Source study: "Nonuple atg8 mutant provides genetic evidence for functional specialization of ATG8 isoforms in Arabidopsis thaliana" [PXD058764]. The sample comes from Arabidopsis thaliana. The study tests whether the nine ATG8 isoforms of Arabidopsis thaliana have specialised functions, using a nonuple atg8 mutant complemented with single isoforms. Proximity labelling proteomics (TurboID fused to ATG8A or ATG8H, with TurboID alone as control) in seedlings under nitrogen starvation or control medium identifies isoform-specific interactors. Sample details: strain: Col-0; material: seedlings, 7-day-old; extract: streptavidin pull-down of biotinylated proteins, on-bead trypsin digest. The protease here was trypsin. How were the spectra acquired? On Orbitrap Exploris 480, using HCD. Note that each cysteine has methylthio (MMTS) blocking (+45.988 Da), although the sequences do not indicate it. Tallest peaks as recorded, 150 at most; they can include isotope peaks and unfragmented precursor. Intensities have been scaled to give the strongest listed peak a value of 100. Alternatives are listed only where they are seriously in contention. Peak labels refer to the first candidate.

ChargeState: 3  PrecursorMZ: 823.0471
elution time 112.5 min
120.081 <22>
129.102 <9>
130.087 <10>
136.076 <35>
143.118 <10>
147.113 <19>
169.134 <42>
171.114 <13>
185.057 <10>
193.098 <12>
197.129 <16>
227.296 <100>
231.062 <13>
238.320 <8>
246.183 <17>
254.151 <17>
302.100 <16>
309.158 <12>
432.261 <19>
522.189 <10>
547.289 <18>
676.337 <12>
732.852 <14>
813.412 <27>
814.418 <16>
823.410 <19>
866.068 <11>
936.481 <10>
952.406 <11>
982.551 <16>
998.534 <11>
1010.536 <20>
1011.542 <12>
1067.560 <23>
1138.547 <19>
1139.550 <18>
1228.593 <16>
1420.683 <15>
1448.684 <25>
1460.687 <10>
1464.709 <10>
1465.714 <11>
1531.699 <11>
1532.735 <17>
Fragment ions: 120.081 is F immonium, 129.102 is y_1-H2O, 130.087 is y_1-NH3, 143.118 is a_2, 147.113 is y_1, 171.114 is b_2, 246.183 is y_2, 302.100 is internal-DDA, 432.261 is y_3, 547.289 is y_4, 676.337 is y_5, 732.852 is y_12++, 936.481 is y_7, 1138.547 is y_9, 1139.550 is y_9 M+1, 1464.709 is y_12, 1465.714 is y_12 M+1
Interpretation: GLMSIEDDAAPTQSDFIEN[Deamidated]WVK
P(correct): 0.90
Alternative assignments: n/a
Formula: C108H163N25O39S | Precursor mass error: -2.7 ppm | Matched intensity: 32% | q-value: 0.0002 | Neutral mass: 2466.119 Da | Order not shown by the fragments: G1-L2, M3-A10, P11-Q13, S14-D15, F16-I17